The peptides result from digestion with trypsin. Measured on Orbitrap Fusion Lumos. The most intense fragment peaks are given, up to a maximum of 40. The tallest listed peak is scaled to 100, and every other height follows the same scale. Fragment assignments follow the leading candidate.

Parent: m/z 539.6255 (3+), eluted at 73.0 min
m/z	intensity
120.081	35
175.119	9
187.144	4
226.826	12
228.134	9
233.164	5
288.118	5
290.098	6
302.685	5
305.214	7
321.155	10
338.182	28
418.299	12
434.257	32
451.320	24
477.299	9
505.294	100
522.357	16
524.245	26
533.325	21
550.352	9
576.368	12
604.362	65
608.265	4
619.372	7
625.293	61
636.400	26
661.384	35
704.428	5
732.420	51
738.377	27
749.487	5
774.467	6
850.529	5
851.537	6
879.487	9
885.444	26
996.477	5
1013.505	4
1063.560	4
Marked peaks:
120.081: imm. F
175.119: y1
228.134: VQ internal
288.118: TGE internal
305.214: cleaved tag
321.155: y2-NH3
338.182: y2
434.257: b1
477.299: a2
505.294: b2
524.245: y4
576.368: a3
604.362: b3
608.265: y5-NH3
625.293: y5
704.428: a4
732.420: b4
738.377: y6
879.487: b5
885.444: y7
996.477: y8-NH3
1013.505: y8
Peptide: (+304.21)-EAVQFLTGEYR
How sure: 0.99
Mods: a TMTpro tag on the N-terminus
Precursor mass error: +1.0 ppm
Intensity explained: 72%
Bonds covered: 9 of 10
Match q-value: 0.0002
Neutral mass: 1615.855 Da